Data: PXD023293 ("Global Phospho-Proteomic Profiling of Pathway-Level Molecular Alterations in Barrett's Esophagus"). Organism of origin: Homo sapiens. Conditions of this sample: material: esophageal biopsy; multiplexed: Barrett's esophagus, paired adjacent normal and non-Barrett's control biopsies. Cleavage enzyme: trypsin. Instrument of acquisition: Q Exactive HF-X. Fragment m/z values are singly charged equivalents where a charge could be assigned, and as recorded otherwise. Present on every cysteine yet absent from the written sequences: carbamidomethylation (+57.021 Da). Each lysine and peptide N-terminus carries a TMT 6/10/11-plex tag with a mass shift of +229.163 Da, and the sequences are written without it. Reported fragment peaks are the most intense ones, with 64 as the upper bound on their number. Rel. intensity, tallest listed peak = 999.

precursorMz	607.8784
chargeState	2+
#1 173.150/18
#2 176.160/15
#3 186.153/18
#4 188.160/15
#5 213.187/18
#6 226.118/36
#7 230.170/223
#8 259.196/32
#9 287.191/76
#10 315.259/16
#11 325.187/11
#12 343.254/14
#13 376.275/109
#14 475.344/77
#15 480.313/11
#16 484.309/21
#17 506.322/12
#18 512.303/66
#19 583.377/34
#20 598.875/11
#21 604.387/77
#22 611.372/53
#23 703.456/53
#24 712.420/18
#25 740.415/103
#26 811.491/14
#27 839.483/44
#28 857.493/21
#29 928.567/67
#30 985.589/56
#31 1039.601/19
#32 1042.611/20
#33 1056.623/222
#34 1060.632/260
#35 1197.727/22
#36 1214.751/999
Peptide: GPQVEVK
ID confidence: very likely, 95%
Also possible: none close
Matched intensity: 72%
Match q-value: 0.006
Protein's organism: Homo sapiens
Observed mass: 1213.742 Da
Fragment annotation:
- parent, 1214.75
- whole tag, 230.17
- y1, 376.28
- b5, 740.42
- y2, 475.34
- y3, 604.39
- b1, 287.19
- y6, 928.57
- b3, 512.30
- b4, 611.37
- y4, 703.46
- b6, 839.48
- a4, 583.38
- a1, 259.20
- a3, 484.31
- a5, 712.42
- a6, 811.49
- parent-H2O²⁺, 598.88
- PQV internal, 325.19